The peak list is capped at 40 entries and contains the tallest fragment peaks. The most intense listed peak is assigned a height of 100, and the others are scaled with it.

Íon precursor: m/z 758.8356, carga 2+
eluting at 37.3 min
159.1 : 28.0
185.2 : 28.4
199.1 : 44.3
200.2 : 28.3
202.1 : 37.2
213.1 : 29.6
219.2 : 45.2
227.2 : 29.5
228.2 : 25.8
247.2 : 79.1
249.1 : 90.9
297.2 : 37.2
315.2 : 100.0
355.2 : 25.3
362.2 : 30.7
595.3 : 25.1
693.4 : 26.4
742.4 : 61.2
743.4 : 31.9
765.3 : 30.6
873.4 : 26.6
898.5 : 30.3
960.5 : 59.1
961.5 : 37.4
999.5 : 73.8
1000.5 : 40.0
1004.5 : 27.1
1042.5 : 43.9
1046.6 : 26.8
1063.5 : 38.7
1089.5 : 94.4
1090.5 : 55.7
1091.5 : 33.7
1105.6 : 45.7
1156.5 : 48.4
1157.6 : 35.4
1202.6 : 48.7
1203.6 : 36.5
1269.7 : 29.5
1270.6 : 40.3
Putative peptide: NSLIESMFC(cam)C(cam)QK
Posterior probability: 0.99
Modifications: carbamidomethylation on C9 and carbamidomethylation on C10
Formula: C62H101N17O21S3
Monoisotopic mass: 1515.6520 Da
Error: +3.1 ppm
Matched intensity: 40%
Source protein: Uncharacterized protein (Nmar_0466, A9A176)
Protein positions: 108-119
Protein's organism: Nitrosopumilus maritimus
Neutral mass: 1515.657 Da
Order taken from the database: N1-S2, C9-K12
Peak identities:
mz,ion
595.3,y4
742.4,y5
873.4,y6
960.5,y7
1089.5,y8
1202.6,y9
202.1,b2
315.2,b3
185.2,b2-17
297.2,b3-18
743.4,y5 iso1
961.5,y7 iso1
1090.5,y8 iso1
1203.6,y9 iso1

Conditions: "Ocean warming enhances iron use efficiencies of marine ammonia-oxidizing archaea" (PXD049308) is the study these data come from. The sample material stems from Nitrosopumilus maritimus SCM1. Sample conditions: strain: SCM1; material: whole cells; medium: trace metal clean medium with 1 mM ammonia. Proteins were subjected to digestion with trypsin. Mass spectrometer: Orbitrap Fusion. Expect fragment mass errors of up to 0.5 m/z.